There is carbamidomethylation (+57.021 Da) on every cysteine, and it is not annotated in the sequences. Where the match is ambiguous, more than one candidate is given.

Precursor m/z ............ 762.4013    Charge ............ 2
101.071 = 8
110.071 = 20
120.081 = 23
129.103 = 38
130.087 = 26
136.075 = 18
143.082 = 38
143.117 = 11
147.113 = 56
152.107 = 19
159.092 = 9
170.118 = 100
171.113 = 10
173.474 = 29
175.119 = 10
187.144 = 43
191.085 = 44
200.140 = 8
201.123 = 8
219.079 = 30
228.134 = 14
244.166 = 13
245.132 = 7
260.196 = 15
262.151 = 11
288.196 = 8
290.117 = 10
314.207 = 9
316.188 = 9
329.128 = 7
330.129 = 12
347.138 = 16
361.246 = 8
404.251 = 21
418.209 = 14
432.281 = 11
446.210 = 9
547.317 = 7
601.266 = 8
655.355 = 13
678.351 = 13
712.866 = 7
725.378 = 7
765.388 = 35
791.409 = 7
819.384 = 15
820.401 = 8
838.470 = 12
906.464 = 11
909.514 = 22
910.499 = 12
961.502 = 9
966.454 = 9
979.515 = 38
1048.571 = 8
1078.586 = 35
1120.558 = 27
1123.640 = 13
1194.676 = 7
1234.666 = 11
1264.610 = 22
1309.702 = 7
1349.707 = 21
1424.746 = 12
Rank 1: SMAGVVK[hydroxyisobutyryl]SMDATLK - 90%
Mods: hydroxyisobutyrylation on K7
Elemental formula: C64H114N16O22S2
Calculated monoisotopic mass: 1522.7735 Da
Error: +9.5 ppm
Bonds covered: 12 of 13
Observed mass: 1522.788 Da
Order not fixed by the main ion series: S1-M2
Peak assignments: 129.103: y(1)-H2O, 130.087: y(1)-NH3, 147.113: y(1), 191.085: a(2), 219.079: b(2), 228.134: internal-AGV, 260.196: y(2), 290.117: b(3), 329.128: b(4)-H2O, 347.138: b(4), 361.246: y(3), 432.281: y(4), 446.210: b(5), 547.317: y(5), 678.351: y(6), 765.388: y(7), 961.502: y(8)-H2O, 979.515: y(8), 1078.586: y(9), 1234.666: y(11), 1264.610: b(12)

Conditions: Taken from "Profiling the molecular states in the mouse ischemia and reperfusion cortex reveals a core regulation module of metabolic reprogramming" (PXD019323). Derived from Mus musculus. Enzyme used for proteolysis: trypsin. Run on Q Exactive Plus, fragmented with HCD.